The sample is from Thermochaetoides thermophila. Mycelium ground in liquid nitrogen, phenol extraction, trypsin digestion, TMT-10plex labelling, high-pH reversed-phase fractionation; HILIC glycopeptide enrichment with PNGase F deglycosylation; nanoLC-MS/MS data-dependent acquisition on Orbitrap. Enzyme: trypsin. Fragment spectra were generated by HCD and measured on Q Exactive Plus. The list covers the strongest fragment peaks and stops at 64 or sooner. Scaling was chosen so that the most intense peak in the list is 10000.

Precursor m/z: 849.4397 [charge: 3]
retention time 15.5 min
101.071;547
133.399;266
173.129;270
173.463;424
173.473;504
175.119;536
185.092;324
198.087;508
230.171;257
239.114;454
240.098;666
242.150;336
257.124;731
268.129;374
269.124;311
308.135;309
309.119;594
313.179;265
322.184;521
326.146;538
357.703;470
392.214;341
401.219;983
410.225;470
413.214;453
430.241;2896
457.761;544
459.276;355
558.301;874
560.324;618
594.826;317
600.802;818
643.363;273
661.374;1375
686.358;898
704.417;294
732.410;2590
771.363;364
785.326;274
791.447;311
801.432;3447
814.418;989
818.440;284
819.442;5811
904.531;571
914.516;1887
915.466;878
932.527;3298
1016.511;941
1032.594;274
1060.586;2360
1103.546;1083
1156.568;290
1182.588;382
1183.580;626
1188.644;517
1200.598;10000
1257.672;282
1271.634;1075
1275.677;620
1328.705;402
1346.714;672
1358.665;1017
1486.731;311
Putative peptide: [+229.1629]-TQTTASIQQSAPSTTQQQPSAR
Assignment confidence: confident, 99%
Other candidates: nothing close
Mods: a TMT 6/10/11-plex tag on the N-terminus | Elemental formula: C101[13C]4H177N32[15N]O40 | Calculated monoisotopic mass: 2545.2935 Da | Mass error: +1.5 ppm | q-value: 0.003 | From protein: Iron-sulfur assembly protein 1 (CTHT_0000960, G0RYX9) | Protein positions: 121-142 | Taxon: Chaetomium thermophilum | Order not fixed by the main ion series: T1-Q2, P19-A21
Interpreted peaks:
| m/z | ion |
|---|---|
| 175.119 | y1 |
| 430.241 | y4 |
| 558.301 | y5 |
| 686.358 | y6 |
| 814.418 | y7 |
| 915.466 | y8 |
| 1016.511 | y9 |
| 1103.546 | y10 |
| 1200.598 | y11 |
| 600.802 | y11++ |
| 1271.634 | y12 |
| 1358.665 | y13 |
| 1486.731 | y14 |
| 459.276 | b2 |
| 560.324 | b3 |
| 661.374 | b4 |
| 732.410 | b5 |
| 819.442 | b6 |
| 932.527 | b7 |
| 1060.586 | b8 |
| 1188.644 | b9 |
| 1275.677 | b10 |
| 1346.714 | b11 |
| 413.214 | y4-NH3 |
| 1182.588 | y11-H2O |
| 1183.580 | y11-NH3 |
| 643.363 | b4-H2O |
| 801.432 | b6-H2O |
| 914.516 | b7-H2O |
| 1257.672 | b10-H2O |
| 1328.705 | b11-H2O |
| 704.417 | a5 |
| 791.447 | a6 |
| 904.531 | a7 |
| 1032.594 | a8 |
| 185.092 | internal-PS |
| 242.150 | internal-IQ |
| 257.124 | internal-QQ |
| 101.071 | imm Q |
| 230.171 | tag ion |